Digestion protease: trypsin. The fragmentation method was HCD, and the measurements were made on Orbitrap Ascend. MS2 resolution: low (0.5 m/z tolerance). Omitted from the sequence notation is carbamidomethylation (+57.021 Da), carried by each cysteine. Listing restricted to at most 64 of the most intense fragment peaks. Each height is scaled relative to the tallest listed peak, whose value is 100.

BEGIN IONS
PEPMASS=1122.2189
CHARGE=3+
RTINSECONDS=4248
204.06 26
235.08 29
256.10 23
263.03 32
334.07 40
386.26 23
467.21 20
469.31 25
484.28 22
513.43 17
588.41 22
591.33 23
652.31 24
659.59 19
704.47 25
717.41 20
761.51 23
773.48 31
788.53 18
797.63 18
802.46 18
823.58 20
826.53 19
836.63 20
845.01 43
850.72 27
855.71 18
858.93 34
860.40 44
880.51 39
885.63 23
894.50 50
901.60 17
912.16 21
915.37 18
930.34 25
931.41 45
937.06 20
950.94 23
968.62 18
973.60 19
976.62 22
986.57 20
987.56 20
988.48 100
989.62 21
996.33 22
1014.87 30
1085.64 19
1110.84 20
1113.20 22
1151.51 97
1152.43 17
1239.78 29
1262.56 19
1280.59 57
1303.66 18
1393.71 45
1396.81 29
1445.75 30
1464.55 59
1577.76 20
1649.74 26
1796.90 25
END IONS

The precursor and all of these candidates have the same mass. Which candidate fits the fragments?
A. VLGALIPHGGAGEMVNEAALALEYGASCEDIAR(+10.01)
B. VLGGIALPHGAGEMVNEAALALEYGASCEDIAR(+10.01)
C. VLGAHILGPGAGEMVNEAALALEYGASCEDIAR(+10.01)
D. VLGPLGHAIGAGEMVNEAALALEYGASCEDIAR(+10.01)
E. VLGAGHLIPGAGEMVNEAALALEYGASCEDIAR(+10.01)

Answer: C (VLGAHILGPGAGEMVNEAALALEYGASCEDIAR(+10.01)). Number of matched b and y ions: 19 for A, 19 for B, 22 for C, 19 for D and 20 for E.

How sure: 0.99
Fragment ions: 256.10 is y2, 467.21 is y4-NH3, 484.28 is y4, 591.33 is b6, 652.31 is b14²⁺, 704.47 is b7, 761.51 is b8, 773.48 is y6, 823.58 is b17²⁺, 858.93 is b18²⁺, 860.40 is y7, 885.63 is b19-H2O²⁺, 894.50 is b19²⁺, 931.41 is y8, 950.94 is b20²⁺, 968.62 is b11-H2O, 986.57 is b11 or b21²⁺, 988.48 is y9, 989.62 is y9 M+1, 1151.51 is y10, 1152.43 is y10 M+1, 1262.56 is y11-H2O, 1280.59 is y11, 1303.66 is b14, 1393.71 is y12, 1464.55 is y13, 1577.76 is y14